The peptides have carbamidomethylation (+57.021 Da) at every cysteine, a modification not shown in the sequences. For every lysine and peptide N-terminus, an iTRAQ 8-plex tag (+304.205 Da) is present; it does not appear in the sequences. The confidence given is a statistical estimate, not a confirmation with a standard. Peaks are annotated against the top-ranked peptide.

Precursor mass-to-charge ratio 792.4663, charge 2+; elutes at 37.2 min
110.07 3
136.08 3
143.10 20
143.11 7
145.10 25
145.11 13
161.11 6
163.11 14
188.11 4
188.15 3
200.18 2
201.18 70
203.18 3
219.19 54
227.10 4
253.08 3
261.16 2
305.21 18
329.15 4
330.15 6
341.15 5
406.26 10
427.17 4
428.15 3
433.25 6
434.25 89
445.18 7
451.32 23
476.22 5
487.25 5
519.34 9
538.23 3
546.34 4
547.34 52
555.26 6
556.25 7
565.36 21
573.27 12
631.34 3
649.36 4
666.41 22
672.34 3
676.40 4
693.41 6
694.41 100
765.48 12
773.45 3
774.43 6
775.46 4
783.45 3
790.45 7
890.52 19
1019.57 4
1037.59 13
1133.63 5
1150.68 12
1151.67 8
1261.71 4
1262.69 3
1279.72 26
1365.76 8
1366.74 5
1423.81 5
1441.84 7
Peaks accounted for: y1 +K 451.32; y2 +N 565.36; y6 1037.59; y7 +L 1150.68; b1 +E 434.25; b2 +L 547.34; b3 +F 694.41; b5 +VP 890.52; b6 +E 1019.57; y4-18 773.45; y4-17 774.43; b3-18 676.40; b4-18 775.46; a1 406.26; a2 519.34; a3 666.41; p-18^2+ 783.45; internal-PE 227.10; internal-LF 261.16; internal-PEN 341.15; cleaved tag 305.21
Possible identities:
1. ELFVPENK - high
Mods: only the fixed ones
Intensity explained: 51%
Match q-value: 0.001
Species: Penaeus vannamei
Measured neutral mass: 1582.918 Da
Stretches of unproven order: V4-P5

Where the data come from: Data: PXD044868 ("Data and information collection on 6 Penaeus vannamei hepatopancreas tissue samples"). Biological source: Penaeus vannamei. Conditions of this sample: material: hepatopancreas; treatment: white spot syndrome virus infection; time: 12 h post infection. Proteolytic enzyme: trypsin. Data acquired on Q Exactive HF.